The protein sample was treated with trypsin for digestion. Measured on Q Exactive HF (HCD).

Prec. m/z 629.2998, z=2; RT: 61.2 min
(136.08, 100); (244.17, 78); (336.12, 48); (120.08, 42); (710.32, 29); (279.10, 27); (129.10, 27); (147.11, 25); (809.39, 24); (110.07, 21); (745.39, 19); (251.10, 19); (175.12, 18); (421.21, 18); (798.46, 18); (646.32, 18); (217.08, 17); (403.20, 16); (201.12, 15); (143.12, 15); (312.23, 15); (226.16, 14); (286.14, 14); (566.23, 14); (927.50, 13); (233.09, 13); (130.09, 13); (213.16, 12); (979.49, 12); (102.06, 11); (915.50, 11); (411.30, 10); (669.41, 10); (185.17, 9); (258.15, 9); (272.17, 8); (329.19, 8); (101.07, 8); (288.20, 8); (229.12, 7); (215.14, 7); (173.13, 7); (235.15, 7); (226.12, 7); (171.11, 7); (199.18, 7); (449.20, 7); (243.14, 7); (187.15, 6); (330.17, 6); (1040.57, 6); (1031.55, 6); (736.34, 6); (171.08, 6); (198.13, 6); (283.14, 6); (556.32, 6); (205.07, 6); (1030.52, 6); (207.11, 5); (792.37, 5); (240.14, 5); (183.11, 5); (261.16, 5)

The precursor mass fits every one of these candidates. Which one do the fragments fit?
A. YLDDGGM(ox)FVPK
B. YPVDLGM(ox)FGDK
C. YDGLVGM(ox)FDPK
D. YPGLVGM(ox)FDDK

C

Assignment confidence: confident
Peak annotations:
| m/z | ion |
|---|---|
| 120.08 | immonium F |
| 129.10 | y1-H2O |
| 130.09 | y1-NH3 |
| 136.08 | immonium Y |
| 143.12 | internal-GL-CO |
| 147.11 | y1 |
| 171.11 | internal-GL |
| 185.17 | internal-LV-CO |
| 205.07 | internal-GM(ox) |
| 213.16 | internal-LV |
| 226.16 | y2-H2O |
| 244.17 | y2 |
| 251.10 | a2 |
| 279.10 | b2 |
| 286.14 | internal-DGL |
| 336.12 | b3 |
| 421.21 | a4 |
| 449.20 | b4 |
| 646.32 | y6-CH4SO |
| 710.32 | y6 |
| 745.39 | y7-CH4SO |
| 809.39 | y7 |
| 915.50 | y9-CH4SO |
| 979.49 | y9 |
| 1030.52 | y10-CH4SO |